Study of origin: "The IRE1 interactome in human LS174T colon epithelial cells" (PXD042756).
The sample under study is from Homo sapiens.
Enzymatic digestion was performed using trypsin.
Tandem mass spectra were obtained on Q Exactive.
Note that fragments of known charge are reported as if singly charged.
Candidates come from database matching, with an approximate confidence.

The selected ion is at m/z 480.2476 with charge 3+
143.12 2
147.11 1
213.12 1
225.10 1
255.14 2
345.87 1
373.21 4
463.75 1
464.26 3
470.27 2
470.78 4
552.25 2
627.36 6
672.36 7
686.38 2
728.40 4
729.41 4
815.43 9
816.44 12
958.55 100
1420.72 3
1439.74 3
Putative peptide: HSQAQSKPTTPEK
Assignment confidence: 0.90
Modified residues: none
Error: -0.2 ppm
Explained intensity: 9%
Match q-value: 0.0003
Species: Homo sapiens
Residues whose order the peaks leave open: H1-S2, Q3-Q5, S6-K7, P8-T10, P11-E12
Fragment assignments: y1 at 147.11, b2 at 225.10, y3 at 373.21, b5 at 552.25, y6 at 672.36